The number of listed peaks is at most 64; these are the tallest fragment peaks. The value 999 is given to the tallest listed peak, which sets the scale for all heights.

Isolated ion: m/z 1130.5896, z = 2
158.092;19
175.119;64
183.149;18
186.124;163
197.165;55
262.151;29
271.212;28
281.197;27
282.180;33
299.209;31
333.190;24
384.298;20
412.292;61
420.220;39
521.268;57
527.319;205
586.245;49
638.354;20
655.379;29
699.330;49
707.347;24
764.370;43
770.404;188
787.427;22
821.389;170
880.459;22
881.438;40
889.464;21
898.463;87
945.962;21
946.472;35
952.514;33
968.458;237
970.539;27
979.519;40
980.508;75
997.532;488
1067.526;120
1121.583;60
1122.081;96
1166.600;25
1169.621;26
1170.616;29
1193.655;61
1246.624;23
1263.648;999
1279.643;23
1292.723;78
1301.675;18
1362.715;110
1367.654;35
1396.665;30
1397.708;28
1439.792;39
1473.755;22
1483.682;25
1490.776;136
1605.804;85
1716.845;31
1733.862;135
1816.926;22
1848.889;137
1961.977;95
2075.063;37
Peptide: [Carbamidomethyl]-KLIDQDQVPVVFGGWTSASR, probability 0.85
PTMs: carbamidomethylation on the N-terminus
Precursor error: -0.1 ppm
Bonds covered: 19 of 19
Neutral mass: 2259.165 Da
Stretches of unproven order: none
Interpreted peaks: 158.092 (y(1)-NH3), 175.119 (y(1)), 186.124 (b(1)), 262.151 (y(2)), 271.212 (a(2)), 281.197 (b(2)-H2O), 282.180 (b(2)-NH3), 299.209 (b(2)), 333.190 (y(3)), 384.298 (a(3)), 412.292 (b(3)), 420.220 (y(4)), 521.268 (y(5)), 527.319 (b(4)), 638.354 (b(5)-NH3), 655.379 (b(5)), 707.347 (y(6)), 764.370 (y(7)), 770.404 (b(6)), 821.389 (y(8)), 880.459 (b(7)-H2O), 881.438 (b(7)-NH3), 898.463 (b(7)), 968.458 (y(9)), 979.519 (b(8)-H2O), 980.508 (b(8)-NH3), 997.532 (b(8)), 1067.526 (y(10)), 1121.583 (parent-H2O++), 1122.081 (parent-NH3++), 1166.600 (y(11)), 1193.655 (b(10)), 1246.624 (y(12)-NH3), 1263.648 (y(12)), 1292.723 (b(11)), 1362.715 (y(13)), 1439.792 (b(12)), 1473.755 (y(14)-NH3), 1490.776 (y(14)), 1605.804 (y(15)), 1716.845 (y(16)-NH3), 1733.862 (y(16)), 1848.889 (y(17)), 1961.977 (y(18)), 2075.063 (y(19))

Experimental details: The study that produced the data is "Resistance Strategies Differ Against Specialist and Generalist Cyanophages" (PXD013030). Recorded for this sample: organism: Synechococcus; treatment: cyanophage infection. Peptides were produced with trypsin as the protease. Data were collected with HCD fragmentation on Q Exactive.